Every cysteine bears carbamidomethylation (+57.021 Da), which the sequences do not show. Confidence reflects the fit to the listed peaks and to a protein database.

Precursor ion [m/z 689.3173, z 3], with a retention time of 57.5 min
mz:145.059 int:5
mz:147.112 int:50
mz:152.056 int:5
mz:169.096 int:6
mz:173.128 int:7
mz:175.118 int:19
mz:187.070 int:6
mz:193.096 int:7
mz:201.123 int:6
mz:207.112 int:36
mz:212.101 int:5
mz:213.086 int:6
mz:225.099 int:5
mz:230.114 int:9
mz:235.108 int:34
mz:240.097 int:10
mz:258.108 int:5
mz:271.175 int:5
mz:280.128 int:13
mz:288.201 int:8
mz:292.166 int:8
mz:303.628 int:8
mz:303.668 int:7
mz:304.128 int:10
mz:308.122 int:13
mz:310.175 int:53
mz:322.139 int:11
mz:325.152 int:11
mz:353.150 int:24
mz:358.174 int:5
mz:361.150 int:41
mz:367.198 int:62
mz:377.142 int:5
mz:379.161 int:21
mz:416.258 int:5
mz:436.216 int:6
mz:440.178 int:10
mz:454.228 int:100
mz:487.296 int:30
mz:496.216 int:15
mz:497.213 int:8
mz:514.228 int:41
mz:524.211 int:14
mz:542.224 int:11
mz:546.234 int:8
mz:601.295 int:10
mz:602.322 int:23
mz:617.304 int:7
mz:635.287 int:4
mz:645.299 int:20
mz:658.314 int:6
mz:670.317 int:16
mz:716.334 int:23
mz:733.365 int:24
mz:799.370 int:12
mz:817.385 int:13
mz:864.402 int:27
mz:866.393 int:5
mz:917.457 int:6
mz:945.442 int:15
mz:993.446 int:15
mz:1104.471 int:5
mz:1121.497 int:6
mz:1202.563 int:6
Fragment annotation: 175.118 (y(1) +R); 288.201 (y(2) +L); 416.258 (y(3) +Q); 487.296 (y(4) +A); 602.322 (y(5) +D); 733.365 (y(6) +M); 864.402 (y(7) +M); 993.446 (y(8) +E); 1121.497 (y(9) +Q); 546.234 (b(4)); 645.299 (b(5) +V); 716.334 (b(6) +A); 817.385 (b(7) +T); 945.442 (b(8) +Q); 271.175 (y(2)-NH3); 358.174 (y(6)-H2O 2+); 1104.471 (y(9)-NH3); 799.370 (b(7)-H2O); 617.304 (a(5))
Suggested sequence: EREMVATQQEMMDAQLR (confidence 0.99)
Mods: none; Elemental formula: C82H140N26O30S3; Theoretical neutral mass: 2064.9391 Da; Error: -4.4 ppm; Share of listed intensity explained: 26%; Protein match: NADH dehydrogenase [ubiquinone] 1 beta subcomplex subunit 7 (NDUFB7, P17568); Protein positions: 36-52; Protein's organism: Homo sapiens

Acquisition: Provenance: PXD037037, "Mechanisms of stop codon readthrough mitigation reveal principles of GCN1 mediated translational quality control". The study's record names Caenorhabditis elegans and Homo sapiens. The protease here was trypsin. Run on Q Exactive HF, fragmented with HCD.